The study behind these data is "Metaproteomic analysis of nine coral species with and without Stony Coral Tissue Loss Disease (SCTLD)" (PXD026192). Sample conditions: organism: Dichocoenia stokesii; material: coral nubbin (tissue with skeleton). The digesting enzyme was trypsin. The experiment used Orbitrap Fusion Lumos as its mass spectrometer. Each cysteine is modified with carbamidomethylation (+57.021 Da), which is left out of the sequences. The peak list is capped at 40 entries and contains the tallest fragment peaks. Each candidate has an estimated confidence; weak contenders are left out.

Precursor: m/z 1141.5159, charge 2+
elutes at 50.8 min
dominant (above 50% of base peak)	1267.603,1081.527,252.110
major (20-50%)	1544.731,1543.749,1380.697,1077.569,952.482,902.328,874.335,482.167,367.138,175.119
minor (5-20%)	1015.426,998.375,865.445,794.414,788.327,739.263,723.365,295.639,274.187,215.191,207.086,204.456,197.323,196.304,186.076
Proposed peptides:
  HNDDEQYLWQ[Deamidated]SAAGGSFTVR - very strong, 99%
Formula: C99H140N28O35; Precursor mass error: +6.0 ppm; Intensity explained: 75%; Backbone bonds with an ion: 12 of 19; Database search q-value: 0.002; Order not shown by the fragments: H1-N2, E5-Q6, A13-T18
Assigned peaks: 1267.603 is y12 | 252.110 is b2 | 1081.527 is y11 | 1380.697 is y13 | 902.328 is b7 | 952.482 is y10 | 175.119 is y1 | 1543.749 is y14 | 482.167 is b4 | 874.335 is a7 | 367.138 is b3 | 794.414 is y8 | 865.445 is y9 | 998.375 is b8-NH3 | 739.263 is b6 | 274.187 is y2